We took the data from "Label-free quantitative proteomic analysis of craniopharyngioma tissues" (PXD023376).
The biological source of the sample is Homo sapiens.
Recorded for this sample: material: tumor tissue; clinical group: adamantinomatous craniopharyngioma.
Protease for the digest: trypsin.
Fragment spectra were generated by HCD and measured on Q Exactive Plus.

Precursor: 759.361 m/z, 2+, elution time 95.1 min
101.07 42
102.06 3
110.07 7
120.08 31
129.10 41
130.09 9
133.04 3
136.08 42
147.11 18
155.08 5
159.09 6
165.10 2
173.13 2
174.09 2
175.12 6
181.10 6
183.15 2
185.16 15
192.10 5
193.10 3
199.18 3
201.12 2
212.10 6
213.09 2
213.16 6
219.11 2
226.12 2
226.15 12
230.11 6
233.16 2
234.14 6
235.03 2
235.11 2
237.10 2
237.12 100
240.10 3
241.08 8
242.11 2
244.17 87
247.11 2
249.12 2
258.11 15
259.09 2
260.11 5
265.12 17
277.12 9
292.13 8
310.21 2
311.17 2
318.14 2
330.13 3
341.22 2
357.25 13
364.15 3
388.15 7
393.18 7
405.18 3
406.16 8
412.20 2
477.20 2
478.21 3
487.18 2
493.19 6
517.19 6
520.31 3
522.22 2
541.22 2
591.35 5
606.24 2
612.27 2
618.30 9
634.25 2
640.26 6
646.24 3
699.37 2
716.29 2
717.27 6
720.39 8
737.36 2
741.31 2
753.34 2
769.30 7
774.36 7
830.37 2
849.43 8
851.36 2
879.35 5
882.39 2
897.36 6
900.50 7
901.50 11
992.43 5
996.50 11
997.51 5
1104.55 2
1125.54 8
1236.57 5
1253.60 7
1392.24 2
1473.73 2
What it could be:
- TYQEFEEAYIPK, 99%
Share of listed intensity explained: 72%
Bond coverage: 10 of 11
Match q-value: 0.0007
From protein: Somatotropin (GH1, P01241)
Organism: Homo sapiens
What each peak is: 101.07 -> Imm-Q, 102.06 -> Imm-E, 120.08 -> Imm-F, 129.10 -> y1-H2O, 130.09 -> y1-NH3, 136.08 -> Imm-Y, 147.11 -> y1, 226.15 -> y2-H2O, 230.11 -> internal QE-CO, 235.11 -> internal AY, 237.12 -> a2, 240.10 -> internal QE-H2O, 241.08 -> internal EE-H2O, 244.17 -> y2, 247.11 -> b2-H2O, 249.12 -> internal EF-CO, 258.11 -> internal QE, 259.09 -> internal EE, 265.12 -> b2, 277.12 -> internal EF, 292.13 -> internal YQ, 330.13 -> internal EEA, 357.25 -> y3, 364.15 -> internal EAY, 388.15 -> internal EFE-H2O, 393.18 -> b3, 405.18 -> internal QEF, 406.16 -> internal EFE, 477.20 -> internal FEEA, 493.19 -> internal EEAY, 520.31 -> y4, 522.22 -> b4, 591.35 -> y5, 618.30 -> y10-H2O++, 720.39 -> y6, 849.43 -> y7, 996.50 -> y8, 1125.54 -> y9, 1236.57 -> y10-NH3, 1253.60 -> y10